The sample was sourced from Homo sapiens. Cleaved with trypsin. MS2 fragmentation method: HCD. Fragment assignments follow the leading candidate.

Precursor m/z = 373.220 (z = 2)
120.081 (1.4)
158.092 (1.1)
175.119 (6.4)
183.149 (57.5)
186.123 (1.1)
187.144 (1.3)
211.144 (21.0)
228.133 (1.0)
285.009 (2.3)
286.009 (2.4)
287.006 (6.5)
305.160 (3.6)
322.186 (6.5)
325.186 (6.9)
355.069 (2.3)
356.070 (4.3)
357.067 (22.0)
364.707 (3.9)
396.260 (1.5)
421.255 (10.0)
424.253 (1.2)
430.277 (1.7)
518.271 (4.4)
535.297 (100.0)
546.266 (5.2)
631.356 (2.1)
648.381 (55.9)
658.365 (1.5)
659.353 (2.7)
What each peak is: 175.119 y1, 322.186 y2, 421.255 y3, 535.297 y4, 648.381 y5, 211.144 b2, 325.186 b3, 424.253 b4, 158.092 y1-NH3, 305.160 y2-NH3, 518.271 y4-NH3, 631.356 y5-NH3, 183.149 a2, 396.260 a4, 364.707 parent-NH3 2+, 228.133 int. LN, 120.081 immonium F
Candidate: PLNVFR
Confidence: very high
Mods: none
Chemical formula: C35H56N10O8
Explained intensity: 84%
Bonds covered: 5 of 5
Source protein: Leucine--tRNA ligase, cytoplasmic (LARS1, Q9P2J5)
Species: Homo sapiens
Observed mass: 744.425 Da
Residues whose order the peaks leave open: none